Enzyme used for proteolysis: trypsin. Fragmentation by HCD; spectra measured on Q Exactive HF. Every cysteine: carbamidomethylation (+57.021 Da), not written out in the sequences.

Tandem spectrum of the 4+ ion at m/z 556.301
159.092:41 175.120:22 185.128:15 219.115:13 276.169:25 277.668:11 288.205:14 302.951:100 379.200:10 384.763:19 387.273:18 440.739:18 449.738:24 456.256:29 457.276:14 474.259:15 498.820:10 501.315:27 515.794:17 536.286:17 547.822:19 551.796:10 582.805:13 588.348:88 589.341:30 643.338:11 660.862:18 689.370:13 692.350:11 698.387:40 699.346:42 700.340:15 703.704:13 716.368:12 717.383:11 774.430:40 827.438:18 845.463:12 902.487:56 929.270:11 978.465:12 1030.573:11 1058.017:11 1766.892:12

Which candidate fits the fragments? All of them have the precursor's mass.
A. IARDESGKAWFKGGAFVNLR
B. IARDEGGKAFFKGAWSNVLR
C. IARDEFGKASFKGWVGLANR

Choice B, IARDEGGKAFFKGAWSNVLR. The b and y ion matches total 6 for A, 19 for B and 4 for C.

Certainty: near certain
Annotation:
588.348: y5
902.487: y8
699.346: b7
159.092: imm(W)
698.387: y12++
774.430: y6
456.256: b4
501.315: y4
276.169: internal FK
449.738: b9++
175.120: y1
827.438: b8
387.273: y3
660.862: b12++
440.739: b9-H2O++
515.794: y9++
185.128: b2
288.205: y2
689.370: b13++
703.704: y19+++
219.115: internal AF
845.463: y7
716.368: b14-NH3++
1030.573: y9
379.200: y6-NH3++
551.796: parent-H2O++++